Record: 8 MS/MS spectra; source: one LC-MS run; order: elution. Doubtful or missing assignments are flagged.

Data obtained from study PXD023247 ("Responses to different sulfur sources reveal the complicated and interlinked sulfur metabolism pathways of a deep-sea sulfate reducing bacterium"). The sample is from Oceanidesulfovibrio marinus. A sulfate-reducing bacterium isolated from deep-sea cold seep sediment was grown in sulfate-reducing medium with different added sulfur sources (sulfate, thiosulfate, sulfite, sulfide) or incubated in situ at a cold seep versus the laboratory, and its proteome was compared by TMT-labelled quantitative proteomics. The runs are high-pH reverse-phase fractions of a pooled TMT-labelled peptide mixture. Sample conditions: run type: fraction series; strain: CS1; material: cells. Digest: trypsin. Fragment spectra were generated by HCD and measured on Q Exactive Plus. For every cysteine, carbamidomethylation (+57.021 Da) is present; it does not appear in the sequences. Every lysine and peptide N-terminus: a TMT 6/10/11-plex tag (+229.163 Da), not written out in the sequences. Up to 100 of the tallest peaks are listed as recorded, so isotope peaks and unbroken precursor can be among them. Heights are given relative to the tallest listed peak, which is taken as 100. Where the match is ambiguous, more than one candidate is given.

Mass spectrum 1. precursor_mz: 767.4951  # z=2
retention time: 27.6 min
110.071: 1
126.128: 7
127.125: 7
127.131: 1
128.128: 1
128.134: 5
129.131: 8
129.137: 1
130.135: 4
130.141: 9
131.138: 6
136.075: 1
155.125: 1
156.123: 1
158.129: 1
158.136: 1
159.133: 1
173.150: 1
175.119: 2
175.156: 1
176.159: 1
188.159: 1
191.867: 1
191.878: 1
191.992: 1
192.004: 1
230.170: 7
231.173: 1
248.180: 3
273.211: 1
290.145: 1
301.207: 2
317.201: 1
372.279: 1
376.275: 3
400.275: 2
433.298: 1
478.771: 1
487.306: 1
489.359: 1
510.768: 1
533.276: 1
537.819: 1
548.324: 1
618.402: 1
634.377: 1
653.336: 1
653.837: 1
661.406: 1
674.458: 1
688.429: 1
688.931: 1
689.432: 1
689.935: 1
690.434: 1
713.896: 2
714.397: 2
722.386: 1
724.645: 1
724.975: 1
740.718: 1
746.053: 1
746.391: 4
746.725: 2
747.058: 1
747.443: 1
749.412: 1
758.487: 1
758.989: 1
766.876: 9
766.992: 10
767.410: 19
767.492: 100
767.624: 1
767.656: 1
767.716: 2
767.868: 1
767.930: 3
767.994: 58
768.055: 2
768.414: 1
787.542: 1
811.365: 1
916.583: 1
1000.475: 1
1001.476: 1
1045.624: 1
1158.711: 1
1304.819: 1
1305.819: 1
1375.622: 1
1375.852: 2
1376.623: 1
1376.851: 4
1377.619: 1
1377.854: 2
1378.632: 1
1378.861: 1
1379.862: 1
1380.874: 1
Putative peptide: SKLEELK
Estimated confidence: 90%
Next best: none
Labelled peaks: 767.492 precursor++ | 130.141 reporter ion | 129.131 reporter ion | 230.170 cleaved tag | 126.128 reporter ion | 127.125 reporter ion | 131.138 reporter ion | 128.134 reporter ion | 130.135 reporter ion | 376.275 y1+ | 489.359 y2+ | 758.487 precursor-H2O++ | 758.989 precursor-H2O++ isotope | 618.402 y3+ | 129.137 reporter ion | 1045.624 b5+ | 127.131 reporter ion | 317.201 b1+ | 1158.711 b6+ | 916.583 b4+ | 128.128 reporter ion | 747.443 y4+ | 231.173 cleaved tag isotope | 787.542 b3+ | 674.458 b2+

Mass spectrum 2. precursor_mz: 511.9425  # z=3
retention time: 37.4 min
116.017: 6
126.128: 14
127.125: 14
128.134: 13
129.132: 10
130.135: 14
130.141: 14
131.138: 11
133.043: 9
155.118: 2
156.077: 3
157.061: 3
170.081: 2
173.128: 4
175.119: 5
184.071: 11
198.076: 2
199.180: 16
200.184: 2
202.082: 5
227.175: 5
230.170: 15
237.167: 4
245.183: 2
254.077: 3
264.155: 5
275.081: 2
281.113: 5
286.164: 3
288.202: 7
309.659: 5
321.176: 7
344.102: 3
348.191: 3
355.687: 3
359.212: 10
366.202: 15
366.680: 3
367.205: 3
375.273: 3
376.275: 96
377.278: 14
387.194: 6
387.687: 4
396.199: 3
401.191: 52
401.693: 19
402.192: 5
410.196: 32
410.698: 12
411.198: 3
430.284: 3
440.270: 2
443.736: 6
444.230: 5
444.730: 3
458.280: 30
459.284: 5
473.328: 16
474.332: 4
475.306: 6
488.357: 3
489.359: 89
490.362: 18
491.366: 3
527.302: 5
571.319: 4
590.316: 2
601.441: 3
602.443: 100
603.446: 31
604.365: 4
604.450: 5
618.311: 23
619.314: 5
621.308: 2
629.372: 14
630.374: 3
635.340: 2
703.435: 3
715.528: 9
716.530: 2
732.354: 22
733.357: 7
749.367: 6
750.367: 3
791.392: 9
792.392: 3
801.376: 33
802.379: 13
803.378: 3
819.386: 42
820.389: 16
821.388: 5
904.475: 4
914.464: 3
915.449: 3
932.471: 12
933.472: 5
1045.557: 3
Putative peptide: FDEAGITPADIR
Estimated confidence: 90%
Next best: none
Labelled peaks: 230.170 cleaved tag | 130.135 reporter ion | 127.125 reporter ion | 130.141 reporter ion | 126.128 reporter ion | 128.134 reporter ion | 131.138 reporter ion | 129.132 reporter ion | 288.202 y2+ | 749.367 b5+ | 175.119 y1+ | 571.319 y5+ | 348.191 y10+++ | 286.164 y5++ | 750.367 b5+ isotope | 621.308 b3+
Probably mixed in: EVCNSILIK [z=3] - 376.275 y1+ | 458.280 b2+ | 489.359 y2+ | 602.443 y3+ | 618.311 b3+ | 715.528 y4+ | 732.354 b4+ | 819.386 b5+ | 932.471 b6+ | 1045.557 b7+

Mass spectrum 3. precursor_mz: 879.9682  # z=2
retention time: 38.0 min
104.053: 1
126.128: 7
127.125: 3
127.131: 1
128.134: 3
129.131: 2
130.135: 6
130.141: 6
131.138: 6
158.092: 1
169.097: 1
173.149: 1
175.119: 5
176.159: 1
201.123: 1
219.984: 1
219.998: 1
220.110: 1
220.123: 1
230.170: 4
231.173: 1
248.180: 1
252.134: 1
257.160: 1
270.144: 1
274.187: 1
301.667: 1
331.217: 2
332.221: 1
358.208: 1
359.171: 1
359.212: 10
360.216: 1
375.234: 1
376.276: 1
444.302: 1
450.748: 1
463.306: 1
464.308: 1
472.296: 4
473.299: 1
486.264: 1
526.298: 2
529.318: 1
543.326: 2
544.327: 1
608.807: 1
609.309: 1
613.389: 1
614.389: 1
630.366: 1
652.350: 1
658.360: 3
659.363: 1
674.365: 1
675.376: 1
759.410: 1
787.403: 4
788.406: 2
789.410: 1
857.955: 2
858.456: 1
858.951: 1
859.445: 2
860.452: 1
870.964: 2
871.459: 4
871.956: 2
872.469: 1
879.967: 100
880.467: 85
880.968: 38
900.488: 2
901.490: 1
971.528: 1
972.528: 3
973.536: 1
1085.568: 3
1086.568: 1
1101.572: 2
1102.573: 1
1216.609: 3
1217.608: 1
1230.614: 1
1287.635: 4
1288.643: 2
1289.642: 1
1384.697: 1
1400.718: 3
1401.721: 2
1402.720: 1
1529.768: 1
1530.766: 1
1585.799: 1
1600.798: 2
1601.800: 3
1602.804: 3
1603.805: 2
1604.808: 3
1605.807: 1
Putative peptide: EIGEEIANMPATVR
Estimated confidence: 99%
Next best: none
Labelled peaks: 879.967 precursor++ | 880.467 precursor++ isotope | 880.968 precursor++ 2nd isotope | 359.212 b1+ | 126.128 reporter ion | 131.138 reporter ion | 130.141 reporter ion | 130.135 reporter ion | 175.119 y1+ | 230.170 cleaved tag | 472.296 b2+ | 787.403 b5+ | 1287.635 y12+ | 871.459 precursor-NH3++ | 128.134 reporter ion | 127.125 reporter ion | 1400.718 y13+ | 1216.609 b9+ | 1085.568 b8+ | 972.528 y9+ | 658.360 b4+ | 331.217 a1+ | 543.326 y5+ | 870.964 precursor-H2O++ | 1401.721 y13+ isotope | 788.406 b5+ isotope | 900.488 b6+ | 859.445 y8+ | 871.956 precursor-NH3++ isotope | 1288.643 y12+ isotope | 129.131 reporter ion | 526.298 y5-NH3+ | 1101.572 y10+ | 1086.568 b8+ isotope | 1217.608 b9+ isotope | 444.302 a2+ | 529.318 b3+ | 674.365 y6+ | 360.216 b1+ isotope | 973.536 y9+ isotope | 252.134 int(PAT-H2O) | 971.528 b7+ | 473.299 b2+ isotope | 358.208 y3-NH3+ | 1402.720 y13+ 2nd isotope | 270.144 int(PAT) | 1102.573 y10+ isotope | 860.452 y8+ isotope | 1289.642 y12+ 2nd isotope | 1230.614 y11+ | 274.187 y2+ | 659.363 b4+ isotope | 127.131 reporter ion | 158.092 y1-NH3+ | 544.327 y5+ isotope | 630.366 a4+ | 231.173 cleaved tag isotope | 901.490 b6+ isotope | 759.410 a5+ | 169.097 int(PA) | 375.234 y3+ | 789.410 b5+ 2nd isotope | 257.160 y2-NH3+ | 1384.697 b11+ | 201.123 int(TV) | 104.053 immonium M | 332.221 a1+ isotope

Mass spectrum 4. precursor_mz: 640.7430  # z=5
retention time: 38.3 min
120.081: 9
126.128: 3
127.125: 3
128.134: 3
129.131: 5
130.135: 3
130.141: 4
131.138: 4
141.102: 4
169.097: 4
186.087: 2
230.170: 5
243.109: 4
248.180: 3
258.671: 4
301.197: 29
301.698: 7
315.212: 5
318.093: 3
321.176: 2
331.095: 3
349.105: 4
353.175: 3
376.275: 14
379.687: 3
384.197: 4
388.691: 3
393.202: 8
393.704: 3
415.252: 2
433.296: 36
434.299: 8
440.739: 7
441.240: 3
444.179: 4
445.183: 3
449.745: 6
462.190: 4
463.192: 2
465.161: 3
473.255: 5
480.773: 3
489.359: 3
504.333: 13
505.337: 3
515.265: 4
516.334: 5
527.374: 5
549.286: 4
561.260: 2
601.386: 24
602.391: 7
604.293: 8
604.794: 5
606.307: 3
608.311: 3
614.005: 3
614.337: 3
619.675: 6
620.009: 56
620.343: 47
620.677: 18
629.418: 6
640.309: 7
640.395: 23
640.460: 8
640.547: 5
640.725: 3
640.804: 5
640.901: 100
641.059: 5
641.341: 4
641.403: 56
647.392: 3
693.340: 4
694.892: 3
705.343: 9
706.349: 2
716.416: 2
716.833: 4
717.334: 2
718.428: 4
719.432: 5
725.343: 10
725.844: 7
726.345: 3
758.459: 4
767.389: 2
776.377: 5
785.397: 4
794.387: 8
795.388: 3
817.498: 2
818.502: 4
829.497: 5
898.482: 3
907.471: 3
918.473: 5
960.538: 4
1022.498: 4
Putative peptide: AAGM[Oxidation]ELPDKQEWYVQTGQGM[Oxidation]LK
Estimated confidence: 60%
Next best: other, probability 40%
Labelled peaks: 376.275 y1+ | 705.343 b5+ | 629.418 y4-CH4SO+ | 230.170 cleaved tag | 129.131 reporter ion | 131.138 reporter ion | 130.141 reporter ion | 641.341 b5-CH4SO+ | 489.359 y2+ | 126.128 reporter ion | 128.134 reporter ion | 907.471 b12-NH3++ | 127.125 reporter ion | 130.135 reporter ion | 706.349 b5+ isotope

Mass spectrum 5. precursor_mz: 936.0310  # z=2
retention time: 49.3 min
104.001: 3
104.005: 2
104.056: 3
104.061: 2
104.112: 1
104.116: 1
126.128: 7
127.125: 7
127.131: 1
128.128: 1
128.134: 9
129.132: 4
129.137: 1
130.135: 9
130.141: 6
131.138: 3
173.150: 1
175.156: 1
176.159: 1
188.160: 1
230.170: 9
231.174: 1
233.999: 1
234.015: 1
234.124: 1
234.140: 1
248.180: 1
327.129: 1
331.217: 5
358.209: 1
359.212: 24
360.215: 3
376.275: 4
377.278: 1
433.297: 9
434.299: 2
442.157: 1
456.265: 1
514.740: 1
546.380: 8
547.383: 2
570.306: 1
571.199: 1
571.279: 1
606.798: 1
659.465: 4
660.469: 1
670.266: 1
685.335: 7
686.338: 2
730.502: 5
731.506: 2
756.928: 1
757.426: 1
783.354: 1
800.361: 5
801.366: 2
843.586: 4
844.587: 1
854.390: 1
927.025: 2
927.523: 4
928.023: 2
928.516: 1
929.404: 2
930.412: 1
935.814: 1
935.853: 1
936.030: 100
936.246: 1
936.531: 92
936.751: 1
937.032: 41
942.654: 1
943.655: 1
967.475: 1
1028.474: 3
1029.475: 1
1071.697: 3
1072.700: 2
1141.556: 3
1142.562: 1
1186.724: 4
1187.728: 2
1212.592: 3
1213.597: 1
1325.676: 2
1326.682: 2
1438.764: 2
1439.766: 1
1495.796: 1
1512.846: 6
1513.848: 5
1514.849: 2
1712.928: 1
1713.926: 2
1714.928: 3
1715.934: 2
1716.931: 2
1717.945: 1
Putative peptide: EPNDDEVIAILGK
Estimated confidence: 99%
Next best: none
Labelled peaks: 936.030 precursor++ | 936.531 precursor++ isotope | 937.032 precursor++ 2nd isotope | 359.212 b1+ | 433.297 y2+ | 230.170 cleaved tag | 128.134 reporter ion | 130.135 reporter ion | 546.380 y3+ | 126.128 reporter ion | 685.335 b4+ | 127.125 reporter ion | 1512.846 y12+ | 130.141 reporter ion | 331.217 a1+ | 730.502 y5+ | 1513.848 y12+ isotope | 800.361 b5+ | 129.132 reporter ion | 927.523 precursor-NH3++ | 1186.724 y9+ | 659.465 y4+ | 376.275 y1+ | 843.586 y6+ | 131.138 reporter ion | 360.215 b1+ isotope | 1071.697 y8+ | 1212.592 b9+ | 1028.474 b7+ | 1141.556 b8+ | 928.023 precursor-NH3++ isotope | 1325.676 b10+ | 1187.728 y9+ isotope | 927.025 precursor-H2O++ | 686.338 b4+ isotope | 929.404 b6+ | 547.383 y3+ isotope | 1326.682 b10+ isotope | 731.506 y5+ isotope | 434.299 y2+ isotope | 1438.764 b11+ | 1072.700 y8+ isotope | 1514.849 y12+ 2nd isotope | 801.366 b5+ isotope | 942.654 y7+ | 844.587 y6+ isotope | 1213.597 b9+ isotope | 1142.562 b8+ isotope | 1029.475 b7+ isotope | 660.469 y4+ isotope | 670.266 int(PNDDEV) | 756.928 y12++ | 1439.766 b11+ isotope | 930.412 b6+ isotope | 571.199 int(PNDDE) | 757.426 y12++ isotope | 570.306 b3+ | 129.137 reporter ion | 127.131 reporter ion | 943.655 y7+ isotope | 456.265 b2+ | 231.174 cleaved tag isotope | 327.129 int(PND) | 377.278 y1+ isotope | 442.157 int(PNDD) | 128.128 reporter ion

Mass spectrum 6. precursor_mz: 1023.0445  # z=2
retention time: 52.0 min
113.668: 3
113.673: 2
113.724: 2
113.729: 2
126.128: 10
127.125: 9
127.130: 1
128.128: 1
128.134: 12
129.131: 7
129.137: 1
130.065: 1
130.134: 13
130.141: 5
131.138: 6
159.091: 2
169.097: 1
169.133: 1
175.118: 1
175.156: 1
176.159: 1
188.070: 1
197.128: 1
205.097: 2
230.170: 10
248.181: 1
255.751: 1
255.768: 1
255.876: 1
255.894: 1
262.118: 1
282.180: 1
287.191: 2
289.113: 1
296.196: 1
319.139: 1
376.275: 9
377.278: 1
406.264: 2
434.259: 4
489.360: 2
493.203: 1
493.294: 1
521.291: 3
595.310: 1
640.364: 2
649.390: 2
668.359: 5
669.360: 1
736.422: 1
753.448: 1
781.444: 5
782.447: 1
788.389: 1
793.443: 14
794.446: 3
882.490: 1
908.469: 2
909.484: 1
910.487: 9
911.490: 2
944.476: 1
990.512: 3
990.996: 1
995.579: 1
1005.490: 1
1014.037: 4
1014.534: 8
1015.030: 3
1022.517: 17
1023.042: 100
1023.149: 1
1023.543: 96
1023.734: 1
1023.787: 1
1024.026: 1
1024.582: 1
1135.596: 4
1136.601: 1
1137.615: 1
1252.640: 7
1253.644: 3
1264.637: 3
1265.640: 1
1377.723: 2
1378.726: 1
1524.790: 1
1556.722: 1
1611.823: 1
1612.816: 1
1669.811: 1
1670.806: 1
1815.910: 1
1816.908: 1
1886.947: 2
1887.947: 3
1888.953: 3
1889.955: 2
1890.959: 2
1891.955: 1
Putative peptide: GFSFLEINDGSCLK
Estimated confidence: 99%
Next best: none
Labelled peaks: 1023.042 precursor++ | 1023.543 precursor++ isotope | 793.443 y5+ | 130.134 reporter ion | 128.134 reporter ion | 126.128 reporter ion | 230.170 cleaved tag | 910.487 b6+ | 376.275 y1+ | 127.125 reporter ion | 1014.534 precursor-NH3++ | 1252.640 b9+ | 129.131 reporter ion | 131.138 reporter ion | 130.141 reporter ion | 668.359 b4+ | 781.444 b5+ | 1014.037 precursor-H2O++ | 1135.596 y8+ | 434.259 b2+ | 1253.644 b9+ isotope | 521.291 b3+ | 1264.637 y9+ | 1015.030 precursor-NH3++ isotope | 794.446 y5+ isotope | 287.191 b1+ | 489.360 y2+ | 908.469 y6+ | 911.490 b6+ isotope | 649.390 y3+ | 1377.723 y10+ | 640.364 a4+ | 406.264 a2+ | 1137.615 b8+ | 1611.823 y12+ | 782.447 b5+ isotope | 1136.601 y8+ isotope | 1265.640 y9+ isotope | 882.490 a6+ | 1378.726 y10+ isotope | 377.278 y1+ isotope | 1524.790 y11+ | 1669.811 b13+ | 1005.490 y7-NH3+ | 1670.806 b13+ isotope | 753.448 a5+ | 736.422 y4+ | 1612.816 y12+ isotope | 127.130 reporter ion | 669.360 b4+ isotope | 1556.722 b12+ | 128.128 reporter ion | 493.294 a3+ | 129.137 reporter ion

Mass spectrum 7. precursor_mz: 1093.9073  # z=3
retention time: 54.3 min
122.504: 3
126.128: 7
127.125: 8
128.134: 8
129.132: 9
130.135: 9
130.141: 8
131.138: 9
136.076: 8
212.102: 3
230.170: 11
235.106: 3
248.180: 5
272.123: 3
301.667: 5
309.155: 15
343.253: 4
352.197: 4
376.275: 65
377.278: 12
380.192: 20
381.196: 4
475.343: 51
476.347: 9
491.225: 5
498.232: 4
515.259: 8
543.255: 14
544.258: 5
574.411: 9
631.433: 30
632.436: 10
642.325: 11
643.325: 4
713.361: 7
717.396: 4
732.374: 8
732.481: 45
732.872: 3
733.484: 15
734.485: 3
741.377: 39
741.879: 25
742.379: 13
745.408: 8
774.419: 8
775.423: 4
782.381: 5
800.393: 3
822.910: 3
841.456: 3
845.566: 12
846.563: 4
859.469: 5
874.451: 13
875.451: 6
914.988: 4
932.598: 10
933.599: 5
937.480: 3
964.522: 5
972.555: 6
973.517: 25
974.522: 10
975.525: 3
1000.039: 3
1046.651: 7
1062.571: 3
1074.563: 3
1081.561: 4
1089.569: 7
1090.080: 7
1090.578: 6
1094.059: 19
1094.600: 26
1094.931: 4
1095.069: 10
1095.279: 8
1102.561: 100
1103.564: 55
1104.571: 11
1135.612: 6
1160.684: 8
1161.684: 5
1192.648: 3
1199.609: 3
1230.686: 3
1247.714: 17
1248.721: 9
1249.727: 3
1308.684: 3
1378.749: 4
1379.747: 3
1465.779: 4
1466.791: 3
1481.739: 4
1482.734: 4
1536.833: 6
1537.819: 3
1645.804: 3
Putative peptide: ISWEEVEPPNAYVASMSNNSITGVVK
Estimated confidence: 99%
Next best: none
Labelled peaks: 1102.561 b7+ | 376.275 y1+ | 1103.564 b7+ isotope | 475.343 y2+ | 732.481 y5+ | 631.433 y4+ | 973.517 b6+ | 380.192 int(PPNA) | 1247.714 y10+ | 733.484 y5+ isotope | 309.155 int(PPN) | 543.255 int(PPNAY) | 874.451 b5+ | 845.566 y6+ | 377.278 y1+ isotope | 1104.571 b7+ 2nd isotope | 230.170 cleaved tag | 642.325 int(PPNAYV) | 632.436 y4+ isotope | 932.598 y7+ | 974.522 b6+ isotope | 129.132 reporter ion | 131.138 reporter ion | 476.347 y2+ isotope | 130.135 reporter ion | 1248.721 y10+ isotope | 574.411 y3+ | 130.141 reporter ion | 127.125 reporter ion | 1160.684 y9+ | 136.076 immonium Y | 745.408 b4+ | 128.134 reporter ion | 126.128 reporter ion | 1090.080 y19++ isotope | 1089.569 y19++ | 1046.651 y8+ | 1536.833 y13+ | 875.451 b5+ isotope | 1090.578 y19++ 2nd isotope | 1161.684 y9+ isotope | 544.258 int(PPNAY) isotope | 933.599 y7+ isotope | 343.253 b1+ | 643.325 int(PPNAYV) isotope | 1465.779 y12+ | 846.563 y6+ isotope | 1378.749 y11+ | 1481.739 b11+ | 1482.734 b11+ isotope | 381.196 int(PPNA) isotope | 734.485 y5+ 2nd isotope | 212.102 int(PN) | 1074.563 a7+ | 975.525 b6+ 2nd isotope | 1230.686 y10-NH3+ | 1249.727 y10+ 2nd isotope | 1199.609 b8+ | 1466.791 y12+ isotope | 235.106 int(AY) | 1379.747 y11+ isotope

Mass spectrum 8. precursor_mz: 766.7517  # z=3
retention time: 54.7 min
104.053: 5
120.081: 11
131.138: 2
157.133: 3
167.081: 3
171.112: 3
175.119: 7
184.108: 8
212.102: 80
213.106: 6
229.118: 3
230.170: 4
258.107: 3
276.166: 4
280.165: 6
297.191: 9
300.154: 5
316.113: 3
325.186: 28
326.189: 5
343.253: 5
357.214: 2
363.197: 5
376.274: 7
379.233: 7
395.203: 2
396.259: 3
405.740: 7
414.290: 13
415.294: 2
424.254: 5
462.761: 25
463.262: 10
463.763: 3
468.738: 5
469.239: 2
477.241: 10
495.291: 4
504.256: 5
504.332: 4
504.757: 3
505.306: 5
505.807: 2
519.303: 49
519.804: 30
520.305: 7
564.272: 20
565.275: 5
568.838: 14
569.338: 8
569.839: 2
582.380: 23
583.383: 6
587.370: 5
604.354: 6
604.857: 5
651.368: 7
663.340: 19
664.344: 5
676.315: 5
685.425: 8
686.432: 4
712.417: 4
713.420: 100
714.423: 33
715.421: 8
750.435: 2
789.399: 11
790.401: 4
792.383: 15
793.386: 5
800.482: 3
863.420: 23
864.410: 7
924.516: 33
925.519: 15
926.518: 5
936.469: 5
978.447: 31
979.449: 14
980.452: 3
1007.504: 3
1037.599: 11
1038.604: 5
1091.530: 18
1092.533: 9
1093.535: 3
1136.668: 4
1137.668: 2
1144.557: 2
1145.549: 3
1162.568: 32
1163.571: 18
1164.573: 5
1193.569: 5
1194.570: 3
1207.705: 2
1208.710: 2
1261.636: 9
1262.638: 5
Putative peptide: LAPAMPNLVALDAEVSNSTR
Estimated confidence: 99%
Next best: none
Labelled peaks: 713.420 b5+ | 212.102 int(PN) | 924.516 b7+ | 714.423 b5+ isotope | 1162.568 y11+ | 978.447 y9+ | 325.186 int(PNL) | 863.420 y8+ | 582.380 b4+ | 564.272 y5+ | 663.340 y6+ | 1091.530 y10+ | 1163.571 y11+ isotope | 792.383 y7+ | 925.519 b7+ isotope | 979.449 y9+ isotope | 414.290 b2+ | 1037.599 b8+ | 477.241 y4+ | 1261.636 y12+ | 1092.533 y10+ isotope | 715.421 b5+ 2nd isotope | 685.425 a5+ | 184.108 int(PN-CO) | 175.119 y1+ | 213.106 int(PN) isotope | 583.383 b4+ isotope | 1262.638 y12+ isotope | 424.254 int(PNLV) | 104.053 immonium M | 1164.573 y11+ 2nd isotope | 300.154 int(ALD) | 565.275 y5+ isotope | 1038.604 b8+ isotope | 926.518 b7+ 2nd isotope | 363.197 y3+ | 326.189 int(PNL) isotope | 664.344 y6+ isotope | 343.253 b1+ | 793.386 y7+ isotope | 276.166 y2+ | 230.170 cleaved tag | 495.291 int(PNLVA) | 686.432 a5+ isotope | 1136.668 b9+ | 1093.535 y10+ 2nd isotope | 980.452 y9+ 2nd isotope | 229.118 int(LD) | 316.113 int(DAE) | 171.112 int(VA) | 1145.549 y11-NH3+ | 1207.705 b10+ | 131.138 reporter ion | 1137.668 b9+ isotope | 415.294 b2+ isotope | 1144.557 y11-H2O+ | 1208.710 b10+ isotope
Probably mixed in: DMAELFAADLQNVM[Oxidation]QK [z=3] - 376.274 y1+ | 504.332 y2+ | 651.368 y3+ | 676.315 b4+ | 750.435 y4+ | 789.399 b5+ | 936.469 b6+ | 1007.504 b7+ | 1193.569 b9+